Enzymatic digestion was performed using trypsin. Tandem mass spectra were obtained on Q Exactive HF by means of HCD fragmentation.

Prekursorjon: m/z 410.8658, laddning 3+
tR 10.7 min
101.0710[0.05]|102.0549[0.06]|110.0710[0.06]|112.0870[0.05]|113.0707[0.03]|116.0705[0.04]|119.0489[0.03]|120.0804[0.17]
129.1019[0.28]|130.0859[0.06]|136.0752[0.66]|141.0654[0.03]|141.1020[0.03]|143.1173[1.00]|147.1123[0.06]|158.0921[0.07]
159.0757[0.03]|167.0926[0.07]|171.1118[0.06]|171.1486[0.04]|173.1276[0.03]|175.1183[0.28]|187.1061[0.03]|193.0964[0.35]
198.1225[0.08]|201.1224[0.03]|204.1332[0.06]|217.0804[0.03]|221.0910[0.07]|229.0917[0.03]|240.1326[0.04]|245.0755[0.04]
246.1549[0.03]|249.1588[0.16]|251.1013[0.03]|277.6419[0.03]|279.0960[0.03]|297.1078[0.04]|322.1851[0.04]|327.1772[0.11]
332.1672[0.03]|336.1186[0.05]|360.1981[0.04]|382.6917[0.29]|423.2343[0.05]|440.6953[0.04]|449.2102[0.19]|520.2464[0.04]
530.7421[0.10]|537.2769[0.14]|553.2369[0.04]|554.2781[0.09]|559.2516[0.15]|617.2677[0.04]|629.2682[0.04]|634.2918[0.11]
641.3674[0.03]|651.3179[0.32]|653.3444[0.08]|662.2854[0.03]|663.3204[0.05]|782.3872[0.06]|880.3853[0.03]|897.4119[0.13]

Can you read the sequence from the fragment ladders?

The precursor at m/z 410.8658 with charge 3+ has a neutral mass of 1229.576 Da.

Start at 19.018 (water plus a proton) and follow the y series from the C-terminus:
y1 175.1183: +156.1005 = R
y2 246.1549: +71.0366 = A
y3 360.1981: +114.0432 = N
y4 554.2781: +194.0800 = H(+57.02)
y5 653.3444: +99.0663 = V
y6 782.3872: +129.0428 = E
y7 897.4119: +115.0247 = D
MH+ - last y ion: 333.17 = a stretch that the mass alone does not identify

Sequence with mass gaps: {333.17}DEVH(cam)NAR.

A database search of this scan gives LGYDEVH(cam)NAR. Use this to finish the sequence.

LGY weighs 333.169, for the gap of 333.17.
Calculated mass 1229.579 Da; observed 1229.576 Da.

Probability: 0.90
Identified fragments:
y1	175.1183
y2	246.1549
y3	360.1981
y4	554.2781
y4++	277.6419
y5	653.3444
y5++	327.1772
y6	782.3872
y7	897.4119
y8++	530.7421
y9++	559.2516
b2	171.1118
y1-NH3	158.0921
y6-H2O++	382.6917
y7-NH3	880.3853
y7-NH3++	440.6953
a2	143.1173
GY-CO internal	193.0964
DE-CO internal	217.0804
GY internal	221.0910
DE internal	245.0755
YD-CO internal	251.1013
YD internal	279.0960
GYD internal	336.1186
immonium E	102.0549
immonium H	110.0710
immonium R-NH3	112.0870
immonium Y	136.0752